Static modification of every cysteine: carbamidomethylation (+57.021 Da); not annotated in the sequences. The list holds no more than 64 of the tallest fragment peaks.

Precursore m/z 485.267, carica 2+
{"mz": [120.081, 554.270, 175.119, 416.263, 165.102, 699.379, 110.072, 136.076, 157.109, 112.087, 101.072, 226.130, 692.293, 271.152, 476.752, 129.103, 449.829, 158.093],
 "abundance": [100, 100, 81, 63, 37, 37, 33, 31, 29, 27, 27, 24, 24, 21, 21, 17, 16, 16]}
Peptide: RNPADLQR (prob. 90%)
Mods: none | Monoisotopic mass: 968.5152 Da | Backbone bonds with an ion: 3 of 7 | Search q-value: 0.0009 | Taxon: Equus caballus | Neutral mass: 968.519 Da
Interpreted peaks: 175.119 = y(1); 416.263 = y(3); 699.379 = y(6); 271.152 = b(2); 554.270 = b(5); 157.109 = y(1)-H2O; 158.093 = y(1)-NH3; 476.752 = p-NH3²⁺; 101.072 = immonium Q; 112.087 = immonium R-NH3

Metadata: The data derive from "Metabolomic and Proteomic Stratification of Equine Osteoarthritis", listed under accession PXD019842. Species of origin: Equus caballus. The sample: material: synovial fluid; extract: native (no depletion). Protease used: trypsin. Acquisition was done on Q Exactive.